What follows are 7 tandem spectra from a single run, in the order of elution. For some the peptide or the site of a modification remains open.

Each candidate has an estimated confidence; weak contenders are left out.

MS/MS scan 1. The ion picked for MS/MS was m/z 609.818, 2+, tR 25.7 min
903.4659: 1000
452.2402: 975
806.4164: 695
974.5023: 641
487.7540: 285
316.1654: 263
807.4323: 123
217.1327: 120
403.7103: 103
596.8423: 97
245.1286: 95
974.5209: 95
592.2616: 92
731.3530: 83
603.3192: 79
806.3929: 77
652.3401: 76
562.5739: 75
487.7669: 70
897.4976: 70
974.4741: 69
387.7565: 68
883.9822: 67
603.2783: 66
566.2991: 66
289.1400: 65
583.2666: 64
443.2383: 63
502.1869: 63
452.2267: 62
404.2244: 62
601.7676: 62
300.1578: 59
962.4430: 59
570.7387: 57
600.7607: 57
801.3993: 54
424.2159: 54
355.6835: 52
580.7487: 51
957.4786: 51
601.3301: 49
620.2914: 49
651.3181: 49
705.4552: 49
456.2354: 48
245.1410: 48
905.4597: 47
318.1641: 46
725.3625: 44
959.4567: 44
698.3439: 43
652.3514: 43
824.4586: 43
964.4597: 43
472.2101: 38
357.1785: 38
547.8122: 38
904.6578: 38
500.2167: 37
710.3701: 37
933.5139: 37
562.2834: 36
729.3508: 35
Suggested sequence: MIAPPGEGYKR
Match confidence: 90%
Share of listed intensity explained: 60%
What each peak is: y(5) at 652.3401; y(7) at 806.4164; y(7)^2+ at 403.7103; y(8) at 903.4659; y(8)^2+ at 452.2402; y(9) at 974.5023; y(9)^2+ at 487.7540; b(2) at 245.1286; b(3) at 316.1654; y(5)-NH3^2+ at 318.1641; y(8)-H2O^2+ at 443.2383; y(9)-NH3 at 957.4786; a(2) at 217.1327

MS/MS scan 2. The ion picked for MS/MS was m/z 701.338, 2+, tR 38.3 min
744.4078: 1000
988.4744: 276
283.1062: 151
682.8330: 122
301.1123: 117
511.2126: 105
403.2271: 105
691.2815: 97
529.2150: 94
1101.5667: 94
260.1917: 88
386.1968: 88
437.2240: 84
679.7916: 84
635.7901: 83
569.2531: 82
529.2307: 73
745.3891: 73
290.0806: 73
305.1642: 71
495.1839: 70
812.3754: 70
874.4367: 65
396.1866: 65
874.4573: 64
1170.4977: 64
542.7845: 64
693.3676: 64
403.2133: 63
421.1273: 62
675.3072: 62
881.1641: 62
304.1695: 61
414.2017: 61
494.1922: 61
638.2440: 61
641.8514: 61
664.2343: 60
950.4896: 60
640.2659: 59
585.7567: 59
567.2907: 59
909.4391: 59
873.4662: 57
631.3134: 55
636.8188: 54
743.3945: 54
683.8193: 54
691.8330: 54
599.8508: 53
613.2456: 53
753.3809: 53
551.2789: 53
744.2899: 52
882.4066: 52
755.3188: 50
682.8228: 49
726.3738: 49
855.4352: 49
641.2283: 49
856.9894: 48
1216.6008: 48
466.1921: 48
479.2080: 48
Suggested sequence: EGNLDEPMLVER
Match confidence: 99%
Share of listed intensity explained: 46%
What each peak is: y(3) at 403.2271; y(6) at 744.4078; y(7) at 873.4662; y(7)^2+ at 437.2240; y(8) at 988.4744; y(9) at 1101.5667; y(9)^2+ at 551.2789; y(11)^2+ at 636.8188; b(3) at 301.1123; b(4) at 414.2017; b(5) at 529.2307; b(7) at 755.3188; y(3)-NH3 at 386.1968; y(7)-H2O at 855.4352; b(3)-H2O at 283.1062; b(4)-H2O at 396.1866; b(5)-H2O at 511.2126; b(6)-H2O at 640.2659

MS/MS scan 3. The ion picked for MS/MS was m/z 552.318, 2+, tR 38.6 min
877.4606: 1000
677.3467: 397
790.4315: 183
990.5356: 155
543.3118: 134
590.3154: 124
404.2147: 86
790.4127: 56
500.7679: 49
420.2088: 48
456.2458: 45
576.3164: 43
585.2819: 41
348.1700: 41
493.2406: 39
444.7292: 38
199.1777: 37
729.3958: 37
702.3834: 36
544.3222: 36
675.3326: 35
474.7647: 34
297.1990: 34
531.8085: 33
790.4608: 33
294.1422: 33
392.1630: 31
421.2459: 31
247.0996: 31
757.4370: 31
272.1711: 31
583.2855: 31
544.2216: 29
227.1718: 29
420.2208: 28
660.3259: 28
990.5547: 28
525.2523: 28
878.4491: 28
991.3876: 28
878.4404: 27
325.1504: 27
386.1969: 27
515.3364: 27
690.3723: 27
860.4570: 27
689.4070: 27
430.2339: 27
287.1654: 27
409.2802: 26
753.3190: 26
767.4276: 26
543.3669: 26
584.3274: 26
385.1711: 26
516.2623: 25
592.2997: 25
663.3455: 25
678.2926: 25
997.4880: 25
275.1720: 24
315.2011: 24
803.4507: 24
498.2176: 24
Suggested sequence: LLSLSSVEQK
Match confidence: 99%
Share of listed intensity explained: 54%
What each peak is: y(2) at 275.1720; y(3) at 404.2147; y(5) at 590.3154; y(6) at 677.3467; y(7) at 790.4315; y(8) at 877.4606; y(9) at 990.5547; y(6)-NH3 at 660.3259; y(8)-H2O^2+ at 430.2339; b(4)-H2O at 409.2802; a(2) at 199.1777; parent-H2O^2+ at 543.3118

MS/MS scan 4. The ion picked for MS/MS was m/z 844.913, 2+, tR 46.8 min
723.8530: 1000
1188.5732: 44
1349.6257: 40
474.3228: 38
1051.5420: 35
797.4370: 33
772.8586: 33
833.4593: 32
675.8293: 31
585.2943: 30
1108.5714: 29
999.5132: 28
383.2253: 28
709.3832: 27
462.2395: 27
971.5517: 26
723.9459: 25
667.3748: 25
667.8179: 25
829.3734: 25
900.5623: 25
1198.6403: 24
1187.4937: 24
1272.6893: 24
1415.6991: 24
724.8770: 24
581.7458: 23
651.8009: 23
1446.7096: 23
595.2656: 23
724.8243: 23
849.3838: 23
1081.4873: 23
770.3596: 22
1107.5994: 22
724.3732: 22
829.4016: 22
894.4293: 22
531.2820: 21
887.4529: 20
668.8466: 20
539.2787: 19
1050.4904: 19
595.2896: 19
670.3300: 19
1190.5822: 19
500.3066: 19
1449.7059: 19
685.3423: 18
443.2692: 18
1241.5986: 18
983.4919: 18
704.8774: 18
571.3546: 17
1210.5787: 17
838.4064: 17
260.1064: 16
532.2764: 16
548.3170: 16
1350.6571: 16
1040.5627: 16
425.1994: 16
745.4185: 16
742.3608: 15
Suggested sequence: EIPPEEFQEMQALK
Match confidence: 60%
What each peak is: y(11) at 1349.6257; y(12) at 1446.7096; y(12)^2+ at 723.8530; b(9)-H2O at 1081.4873; int. MQ at 260.1064

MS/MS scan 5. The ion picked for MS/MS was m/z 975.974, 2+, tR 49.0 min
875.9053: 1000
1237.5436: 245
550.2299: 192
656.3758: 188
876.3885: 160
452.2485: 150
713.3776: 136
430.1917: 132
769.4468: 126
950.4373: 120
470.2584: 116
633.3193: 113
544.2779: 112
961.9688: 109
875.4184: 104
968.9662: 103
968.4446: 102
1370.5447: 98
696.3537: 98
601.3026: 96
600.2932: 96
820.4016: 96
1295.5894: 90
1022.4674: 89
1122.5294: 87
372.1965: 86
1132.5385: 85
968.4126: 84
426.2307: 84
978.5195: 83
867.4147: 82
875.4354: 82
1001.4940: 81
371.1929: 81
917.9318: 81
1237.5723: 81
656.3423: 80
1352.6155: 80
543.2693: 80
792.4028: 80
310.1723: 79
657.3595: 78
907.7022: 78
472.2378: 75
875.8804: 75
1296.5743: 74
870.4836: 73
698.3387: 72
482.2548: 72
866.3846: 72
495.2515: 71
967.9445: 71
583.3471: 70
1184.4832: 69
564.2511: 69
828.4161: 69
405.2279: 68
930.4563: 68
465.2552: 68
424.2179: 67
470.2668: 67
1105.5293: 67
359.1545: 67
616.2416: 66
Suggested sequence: GSDAVLLITDSSLENC[Carbamidomethyl]EK
Match confidence: 90%
Share of listed intensity explained: 10%
What each peak is: y(4) at 550.2299; y(11) at 1295.5894; b(5) at 430.1917; b(6) at 543.2693; b(8) at 769.4468; b(9) at 870.4836

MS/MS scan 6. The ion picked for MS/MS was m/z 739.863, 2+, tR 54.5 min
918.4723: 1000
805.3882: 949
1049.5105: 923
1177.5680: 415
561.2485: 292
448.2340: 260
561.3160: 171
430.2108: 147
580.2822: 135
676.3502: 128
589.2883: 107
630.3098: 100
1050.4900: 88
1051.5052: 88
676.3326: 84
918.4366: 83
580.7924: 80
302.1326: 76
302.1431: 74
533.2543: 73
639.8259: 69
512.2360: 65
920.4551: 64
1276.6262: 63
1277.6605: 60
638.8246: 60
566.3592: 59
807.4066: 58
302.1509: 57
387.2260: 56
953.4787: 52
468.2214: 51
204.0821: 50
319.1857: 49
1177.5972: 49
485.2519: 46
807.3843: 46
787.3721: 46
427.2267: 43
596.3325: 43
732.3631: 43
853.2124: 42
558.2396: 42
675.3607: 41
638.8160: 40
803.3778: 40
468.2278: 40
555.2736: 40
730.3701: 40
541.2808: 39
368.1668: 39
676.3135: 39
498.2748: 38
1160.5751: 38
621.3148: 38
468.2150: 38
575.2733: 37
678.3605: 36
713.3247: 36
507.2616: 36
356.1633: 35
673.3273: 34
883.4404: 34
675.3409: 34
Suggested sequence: AMVQMIEDIC[Carbamidomethyl]LR
Match confidence: 99%
Share of listed intensity explained: 68%
What each peak is: y(3) at 448.2340; y(4) at 561.3160; y(5) at 676.3502; y(6) at 805.3882; y(7) at 918.4723; y(8) at 1049.5105; y(9) at 1177.5680; y(9)^2+ at 589.2883; y(10) at 1276.6262; y(10)^2+ at 638.8246; b(3) at 302.1509; b(4) at 430.2108; b(5) at 561.2485; b(7) at 803.3778; y(6)-H2O at 787.3721; y(9)-H2O^2+ at 580.2822; y(10)-NH3^2+ at 630.3098; a(5) at 533.2543

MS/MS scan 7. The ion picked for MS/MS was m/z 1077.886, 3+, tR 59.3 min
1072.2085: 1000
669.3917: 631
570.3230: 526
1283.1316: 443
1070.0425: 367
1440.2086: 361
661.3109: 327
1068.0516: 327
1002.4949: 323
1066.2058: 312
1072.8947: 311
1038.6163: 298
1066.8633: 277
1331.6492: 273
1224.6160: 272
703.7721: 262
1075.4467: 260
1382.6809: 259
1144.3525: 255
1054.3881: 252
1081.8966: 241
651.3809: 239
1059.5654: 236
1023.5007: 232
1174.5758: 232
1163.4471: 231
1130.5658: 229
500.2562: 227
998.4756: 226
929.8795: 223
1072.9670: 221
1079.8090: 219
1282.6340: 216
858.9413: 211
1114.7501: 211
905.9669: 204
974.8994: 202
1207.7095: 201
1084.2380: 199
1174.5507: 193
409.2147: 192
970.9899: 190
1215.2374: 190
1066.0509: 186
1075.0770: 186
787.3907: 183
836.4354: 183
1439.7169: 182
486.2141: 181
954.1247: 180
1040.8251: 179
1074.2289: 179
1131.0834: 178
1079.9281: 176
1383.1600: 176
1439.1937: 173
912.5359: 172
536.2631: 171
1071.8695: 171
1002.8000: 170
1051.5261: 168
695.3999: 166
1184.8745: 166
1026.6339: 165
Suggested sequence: LLQNTVDTSTLDISTQAEATITQISDHTSK
Match confidence: 60%
What each peak is: y(7) at 787.3907; y(19)^2+ at 1023.5007; y(21)^2+ at 1130.5658; y(23)^2+ at 1224.6160; y(25)^2+ at 1331.6492; y(27)^2+ at 1439.1937; b(5) at 570.3230; b(6) at 669.3917; b(6)-H2O at 651.3809; b(27)-H2O^2+ at 1440.2086; parent-H2O^3+ at 1071.8695; parent-NH3^3+ at 1072.2085

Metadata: This sample is of Candidatus Lokiarchaeum ossiferum origin. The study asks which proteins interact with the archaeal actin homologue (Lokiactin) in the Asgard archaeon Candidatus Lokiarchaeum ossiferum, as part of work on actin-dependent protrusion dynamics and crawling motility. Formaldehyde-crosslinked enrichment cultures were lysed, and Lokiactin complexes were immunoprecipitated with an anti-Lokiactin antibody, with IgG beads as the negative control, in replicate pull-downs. Mild formaldehyde crosslinking, detergent lysis, anti-Lokiactin or IgG magnetic-bead IP; on-bead LysC/trypsin digestion, C18 StageTips; nanoLC (Aurora C18, 60 min gradient) on timsTOF HT in DDA-PASEF mode; FragPipe label-free quantification. Proteolysis: trypsin. Acquisition instrument: timsTOF HT.